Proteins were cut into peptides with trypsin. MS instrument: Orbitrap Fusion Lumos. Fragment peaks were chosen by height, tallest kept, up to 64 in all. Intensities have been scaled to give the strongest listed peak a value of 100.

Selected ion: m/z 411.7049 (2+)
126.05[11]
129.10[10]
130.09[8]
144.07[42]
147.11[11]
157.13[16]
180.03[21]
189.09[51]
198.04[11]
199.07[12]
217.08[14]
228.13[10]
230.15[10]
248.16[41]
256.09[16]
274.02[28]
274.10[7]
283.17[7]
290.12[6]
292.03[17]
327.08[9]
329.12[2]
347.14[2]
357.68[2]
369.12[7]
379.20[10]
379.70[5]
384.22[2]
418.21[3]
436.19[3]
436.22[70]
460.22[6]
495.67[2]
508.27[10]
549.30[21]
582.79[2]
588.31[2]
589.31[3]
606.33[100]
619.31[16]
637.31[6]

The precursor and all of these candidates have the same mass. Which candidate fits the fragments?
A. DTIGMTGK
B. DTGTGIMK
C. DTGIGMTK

C, which is DTGIGMTK. Count of matched b and y ions: 4 for A, 5 for B and 8 for C.

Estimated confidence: confident
Annotated peaks: 129.10 y1-18 | 130.09 y1-17 | 147.11 y1 | 189.09 a2 | 199.07 b2-18 | 217.08 b2 | 228.13 int. GIG | 230.15 y2-18 | 248.16 y2 | 256.09 b3-18 | 274.10 b3 | 290.12 int. GMT | 379.20 y3 | 418.21 y4-18 | 436.22 y4 | 549.30 y5 | 588.31 y6-18 | 606.33 y6